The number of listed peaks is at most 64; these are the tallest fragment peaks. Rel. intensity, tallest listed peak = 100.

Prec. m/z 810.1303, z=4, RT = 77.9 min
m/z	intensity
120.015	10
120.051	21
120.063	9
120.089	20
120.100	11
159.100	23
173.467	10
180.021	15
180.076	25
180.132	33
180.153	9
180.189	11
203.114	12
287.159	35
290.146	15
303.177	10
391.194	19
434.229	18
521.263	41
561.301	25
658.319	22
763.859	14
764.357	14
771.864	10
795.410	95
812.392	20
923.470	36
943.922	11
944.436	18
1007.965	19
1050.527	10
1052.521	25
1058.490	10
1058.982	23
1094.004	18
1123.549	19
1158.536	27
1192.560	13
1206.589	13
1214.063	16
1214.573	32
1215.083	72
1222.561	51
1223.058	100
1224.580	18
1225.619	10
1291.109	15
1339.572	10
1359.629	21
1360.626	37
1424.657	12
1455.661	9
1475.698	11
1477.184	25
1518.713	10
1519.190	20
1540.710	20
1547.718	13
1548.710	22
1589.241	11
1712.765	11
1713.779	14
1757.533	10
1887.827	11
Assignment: QGSTAVHPQEATQSSWQEEVTQGPHSFQR, 99%
Elemental formula: C137H205N43O49 | Theoretical neutral mass: 3236.4871 Da | Intensity explained: 64% | Cleavages seen: 17 of 28 | From protein: Ankyrin-1 (Ank1, Q02357) | Location: 1695-1723 | Protein's organism: Mus musculus | Measured neutral mass: 3236.492 Da
Peak assignments: 303.177 is y2, 159.100 is z1, 287.159 is z2, 434.229 is z3, 521.263 is z4, 658.319 is z5, 812.392 is z7, 943.922 is z16 2+, 1007.965 is z17 2+, 1058.490 is z18 2+, 1094.004 is z19 2+, 1158.536 is z20 2+, 1222.561 is z21 2+, 1424.657 is z25 2+, 1518.713 is z27 2+, 203.114 is c2, 290.146 is c3, 391.194 is c4, 561.301 is c6, 795.410 is c8, 923.470 is c9, 1052.521 is c10, 1123.549 is c11, 763.859 is c15 2+, 1214.063 is c22 2+, 1291.109 is c24 2+, 1359.629 is c25 2+, 1540.710 is c28 2+, 764.357 is c15 2+ iso1, 1214.573 is c22 2+ iso1, 1215.083 is c22 2+ iso2, 1223.058 is z21 2+ iso1

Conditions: Sample source (organism): Mus musculus. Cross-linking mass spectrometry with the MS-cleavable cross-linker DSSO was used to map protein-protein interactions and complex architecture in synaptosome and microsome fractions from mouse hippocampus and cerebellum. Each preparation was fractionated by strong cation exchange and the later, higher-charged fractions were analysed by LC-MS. Sample conditions: run type: fraction series; strain: C57BL/6; material: cerebellum; extract: synaptosome fraction; treatment: DSSO cross-linking; fraction: SCX fraction 17. Enzymatic digestion was performed using trypsin. Measured on LTQ Orbitrap Elite (ETD).